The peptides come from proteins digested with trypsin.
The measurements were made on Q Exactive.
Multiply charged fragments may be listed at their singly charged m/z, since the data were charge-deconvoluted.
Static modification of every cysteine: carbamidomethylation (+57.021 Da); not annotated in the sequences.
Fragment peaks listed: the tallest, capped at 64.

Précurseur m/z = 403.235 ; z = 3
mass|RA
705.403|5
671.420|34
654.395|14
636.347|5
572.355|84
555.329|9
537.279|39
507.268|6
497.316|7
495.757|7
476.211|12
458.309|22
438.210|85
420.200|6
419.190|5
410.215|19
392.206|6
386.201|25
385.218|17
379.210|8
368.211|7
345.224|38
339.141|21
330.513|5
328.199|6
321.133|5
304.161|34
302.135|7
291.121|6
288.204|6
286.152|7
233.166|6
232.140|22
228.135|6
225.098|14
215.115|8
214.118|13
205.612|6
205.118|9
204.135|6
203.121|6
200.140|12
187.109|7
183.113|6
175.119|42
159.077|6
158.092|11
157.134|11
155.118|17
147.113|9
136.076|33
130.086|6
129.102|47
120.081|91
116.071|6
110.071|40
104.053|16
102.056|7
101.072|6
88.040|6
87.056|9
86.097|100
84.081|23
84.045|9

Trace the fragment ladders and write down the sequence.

The neutral mass is 1206.683 Da for the 3+ precursor at m/z 403.235.

We read the y series from the C-terminus, starting from water plus a proton (19.018):
y1 175.119: +156.101 = R
y2 232.140: +57.021 = G
y3 345.224: +113.084 = L/I
y4 458.309: +113.085 = L/I
y5 572.355: +114.046 = N
y6 671.420: +99.065 = V
Last y ion to MH+: 536.27 = an open gap

b ions: N-terminus first, starting mass one proton (1.007):
b2 225.098: +224.091 = a gap, perhaps H + S
b3 339.141: +114.043 = N
b4 438.210: +99.069 = V
b5 537.279: +99.069 = V
b6 636.347: +99.068 = V

What the steps support is [gap 224.091]NVVVNLLGR; they leave the rest open. Read L as L or I.

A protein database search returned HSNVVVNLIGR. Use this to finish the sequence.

224.091 Da is HS, whose residues add up to 224.091.
The whole peptide comes to 1206.683 Da, against 1206.683 measured.

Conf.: very high, 99%
Fragment ions: y1 at 175.119 | y2 at 232.140 | y3 at 345.224 | y4 at 458.309 | y5 at 572.355 | y6 at 671.420 | b2 at 225.098 | b3 at 339.141 | b4 at 438.210 | b5 at 537.279 | b6 at 636.347 | y1-NH3 at 158.092 | y2-NH3 at 215.115 | y3-NH3 at 328.199 | y5-NH3 at 555.329 | y6-NH3 at 654.395 | b3-H2O at 321.133 | b4-H2O at 420.200 | a4 at 410.215 | internal-NL-CO at 200.140 | internal-NV at 214.118 | internal-NL at 228.135 | immonium L/I at 86.097 | immonium N at 87.056 | immonium H at 110.071